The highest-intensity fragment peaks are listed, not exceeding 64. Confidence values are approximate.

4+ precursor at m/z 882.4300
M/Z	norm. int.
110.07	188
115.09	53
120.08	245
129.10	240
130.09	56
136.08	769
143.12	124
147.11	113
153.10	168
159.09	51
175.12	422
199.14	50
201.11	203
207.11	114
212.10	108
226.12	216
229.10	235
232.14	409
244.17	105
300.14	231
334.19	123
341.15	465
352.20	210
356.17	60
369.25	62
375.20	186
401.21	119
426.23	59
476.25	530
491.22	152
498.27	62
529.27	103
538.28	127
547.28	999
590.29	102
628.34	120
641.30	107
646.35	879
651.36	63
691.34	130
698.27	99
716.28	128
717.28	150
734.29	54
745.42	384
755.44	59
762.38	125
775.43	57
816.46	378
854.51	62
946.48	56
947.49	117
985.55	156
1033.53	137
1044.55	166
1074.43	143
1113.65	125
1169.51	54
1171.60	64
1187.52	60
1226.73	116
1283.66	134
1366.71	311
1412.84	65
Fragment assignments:
- 175.12: y(1) +R
- 375.20: y(3) +AE
- 476.25: y(4) +T
- 547.28: y(5) +A
- 646.35: y(6) +V
- 745.42: y(7) +V
- 816.46: y(8) +A
- 947.49: y(9) +M
- 1044.55: y(10) +P
- 341.15: b(3) +(ac)-SNP
- 529.27: y(5)-H2O
- 628.34: y(6)-H2O
- 199.14: VV internal
- 201.11: PM-CO internal
- 212.10: NP internal
- 229.10: PM internal
- 300.14: PMA internal
- 498.27: PMAVV internal
- 136.08: imm(Y)
Match: (ac)-SNPMMVLQLPERC(cam)YC(cam)ADVIYPMAVVATAER (probable, 90%)
Mods: acetylation on the N-terminus, carbamidomethylation on C13 and carbamidomethylation on C15; Calculated monoisotopic mass: 3525.6587 Da; Precursor error: +9.1 ppm; Share of listed intensity explained: 54%; Protein: mRNA export factor RAE1 (RAE1, P78406); Residues: 161-190

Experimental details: organism=Homo sapiens. Method used for fragmentation: HCD.